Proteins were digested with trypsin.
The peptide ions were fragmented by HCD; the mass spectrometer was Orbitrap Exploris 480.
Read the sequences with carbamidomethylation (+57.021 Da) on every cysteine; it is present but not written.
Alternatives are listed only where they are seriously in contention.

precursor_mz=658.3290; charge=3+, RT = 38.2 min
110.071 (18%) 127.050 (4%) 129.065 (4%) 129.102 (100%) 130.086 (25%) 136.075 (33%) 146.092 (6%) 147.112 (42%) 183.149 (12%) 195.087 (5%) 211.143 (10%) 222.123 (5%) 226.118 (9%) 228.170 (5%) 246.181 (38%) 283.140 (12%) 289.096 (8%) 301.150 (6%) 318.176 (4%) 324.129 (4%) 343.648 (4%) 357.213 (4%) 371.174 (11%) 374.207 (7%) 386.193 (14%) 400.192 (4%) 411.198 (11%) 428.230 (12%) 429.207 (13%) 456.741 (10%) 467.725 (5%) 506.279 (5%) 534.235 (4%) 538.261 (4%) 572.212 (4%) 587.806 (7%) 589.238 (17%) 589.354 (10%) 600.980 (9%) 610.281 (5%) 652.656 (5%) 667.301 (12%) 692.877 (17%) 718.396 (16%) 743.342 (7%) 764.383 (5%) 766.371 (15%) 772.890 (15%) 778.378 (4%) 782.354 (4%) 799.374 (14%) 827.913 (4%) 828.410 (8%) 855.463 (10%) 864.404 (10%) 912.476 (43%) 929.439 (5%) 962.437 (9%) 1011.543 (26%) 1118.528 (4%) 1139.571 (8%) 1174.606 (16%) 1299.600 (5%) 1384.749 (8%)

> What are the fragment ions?
y1-H2O = 129.10; y8 = 912.48; y1 = 147.11; y2 = 246.18; immonium Y = 136.08; y9 = 1011.54; y1-NH3 = 130.09; immonium H = 110.07; y12++ = 692.88; b5 = 589.24; y10 = 1174.61; y6 = 718.40; y13++ = 772.89; b7 = 799.37; b4 = 429.21; internal PL-CO = 183.15; y7++ = 428.23; b3-H2O = 283.14; b4-H2O = 411.20; internal CPL = 371.17; y8++ = 456.74; y5 = 589.35; b15++ = 864.40; y7 = 855.46; internal PL = 211.14; b8 = 962.44; y15+++ = 600.98; y14-NH3++ = 828.41; internal QC = 289.10; y12 = 1384.75; b13++ = 743.34; internal PLY = 374.21; y10++ = 587.81; b3 = 301.15; y9++ = 506.28; prec-NH3+++ = 652.66; y2-H2O = 228.17; y13-NH3++ = 764.38; internal GH = 195.09; b5-NH3 = 572.21; b6++ = 343.65; y14-H2O++ = 827.91; b7-NH3 = 782.35; y3-H2O = 357.21; internal CPLY = 534.24; b10 = 1118.53; internal GHE = 324.13; b7++ = 400.19

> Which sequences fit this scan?
GDKQCPLYVGHETLEVK
How sure: 0.99
Other candidates: none